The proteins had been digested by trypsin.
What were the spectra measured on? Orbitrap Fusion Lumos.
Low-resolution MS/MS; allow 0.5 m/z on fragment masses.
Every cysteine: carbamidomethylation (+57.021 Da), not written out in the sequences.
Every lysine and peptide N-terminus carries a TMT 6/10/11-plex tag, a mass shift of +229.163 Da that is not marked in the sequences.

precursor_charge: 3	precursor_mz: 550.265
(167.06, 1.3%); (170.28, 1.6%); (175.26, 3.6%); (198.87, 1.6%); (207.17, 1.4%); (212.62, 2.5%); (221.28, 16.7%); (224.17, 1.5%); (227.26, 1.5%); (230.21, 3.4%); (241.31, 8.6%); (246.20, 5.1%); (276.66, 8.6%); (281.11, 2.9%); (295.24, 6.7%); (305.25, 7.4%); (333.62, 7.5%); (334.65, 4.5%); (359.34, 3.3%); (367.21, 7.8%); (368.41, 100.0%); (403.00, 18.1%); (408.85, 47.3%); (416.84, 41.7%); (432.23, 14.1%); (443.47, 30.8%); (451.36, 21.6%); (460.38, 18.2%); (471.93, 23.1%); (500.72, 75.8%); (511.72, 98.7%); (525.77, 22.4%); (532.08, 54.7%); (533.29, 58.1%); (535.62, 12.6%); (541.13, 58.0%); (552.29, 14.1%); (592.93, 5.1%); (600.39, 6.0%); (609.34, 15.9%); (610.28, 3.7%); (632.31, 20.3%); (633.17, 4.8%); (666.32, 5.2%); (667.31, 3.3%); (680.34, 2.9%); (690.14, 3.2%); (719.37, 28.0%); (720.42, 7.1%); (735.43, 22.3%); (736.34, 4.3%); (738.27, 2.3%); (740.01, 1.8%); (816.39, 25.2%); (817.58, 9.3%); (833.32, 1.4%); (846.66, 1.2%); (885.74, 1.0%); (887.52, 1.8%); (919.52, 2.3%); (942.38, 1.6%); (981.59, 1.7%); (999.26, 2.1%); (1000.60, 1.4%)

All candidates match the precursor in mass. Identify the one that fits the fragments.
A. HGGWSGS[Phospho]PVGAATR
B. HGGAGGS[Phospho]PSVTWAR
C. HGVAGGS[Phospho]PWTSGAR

B: HGGAGGS[Phospho]PSVTWAR. Matching b and y ions: 8 for A, 20 for B and 5 for C.

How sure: near certain
Peak assignments:
368.41	b7-H3PO4 2+
511.72	y9-H2O 2+
533.29	y4
408.85	y7 2+
416.84	b8-H3PO4 2+
443.47	y8-H3PO4 2+
719.37	y6
816.39	y7
471.93	y9-H3PO4 2+
735.43	b7-H3PO4
632.31	y5
460.38	b9-H3PO4 2+
609.34	b5
432.23	y3
552.29	b4
817.58	y7 isotope
276.66	b4 2+
241.31	b3 2+
367.21	b1
333.62	b6 2+
305.25	b5 2+
720.42	y6 isotope
600.39	b11-H2O 2+
666.32	b6
246.20	y2
592.93	y13-H3PO4 2+
633.17	y5 isotope
736.34	b7-H3PO4 isotope
610.28	b5 isotope
212.62	b2 2+
919.52	b9-H3PO4
942.38	y9-H3PO4
833.32	b7